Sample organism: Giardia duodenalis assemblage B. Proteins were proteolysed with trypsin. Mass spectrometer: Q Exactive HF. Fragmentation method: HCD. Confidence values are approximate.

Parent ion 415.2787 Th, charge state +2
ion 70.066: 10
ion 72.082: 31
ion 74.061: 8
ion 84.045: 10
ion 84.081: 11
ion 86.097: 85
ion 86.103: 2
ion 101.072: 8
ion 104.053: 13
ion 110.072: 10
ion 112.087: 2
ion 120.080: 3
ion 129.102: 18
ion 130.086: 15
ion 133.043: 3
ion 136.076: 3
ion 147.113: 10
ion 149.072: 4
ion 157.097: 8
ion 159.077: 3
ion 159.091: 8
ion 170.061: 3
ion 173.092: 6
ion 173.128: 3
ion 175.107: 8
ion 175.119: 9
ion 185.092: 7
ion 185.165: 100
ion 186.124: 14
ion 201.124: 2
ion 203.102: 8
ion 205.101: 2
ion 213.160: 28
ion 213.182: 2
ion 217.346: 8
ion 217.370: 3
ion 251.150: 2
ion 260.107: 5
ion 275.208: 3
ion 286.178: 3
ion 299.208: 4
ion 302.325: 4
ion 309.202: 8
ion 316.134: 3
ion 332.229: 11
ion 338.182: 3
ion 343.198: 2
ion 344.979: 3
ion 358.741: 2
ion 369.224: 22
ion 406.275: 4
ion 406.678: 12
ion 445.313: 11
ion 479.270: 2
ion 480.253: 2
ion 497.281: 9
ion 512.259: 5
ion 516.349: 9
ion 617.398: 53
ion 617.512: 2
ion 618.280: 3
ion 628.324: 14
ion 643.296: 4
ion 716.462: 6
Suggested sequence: LVTAIGKK
Estimated confidence: confident, 99%
Chemical formula: C38H72N10O10; Theoretical neutral mass: 828.5433 Da; Mass error: -0.5 ppm; Explained intensity: 65%; Residues whose order the peaks leave open: none
Assignments:
72.082 imm(V)
74.061 imm(T)
84.081 imm(K-NH3)
86.097 imm(L/I)
129.102 y1-H2O
130.086 y1-NH3
147.113 y1
173.092 internal TA
173.128 internal VT-CO
185.165 a2
186.124 internal GK
201.124 internal VT
213.160 b2
275.208 y2
286.178 internal TAI
299.208 internal IGK
309.202 y6 2+
332.229 y3
343.198 internal TAIG
358.741 y7 2+
406.275 p-H2O 2+
445.313 y4
516.349 y5
617.398 y6
716.462 y7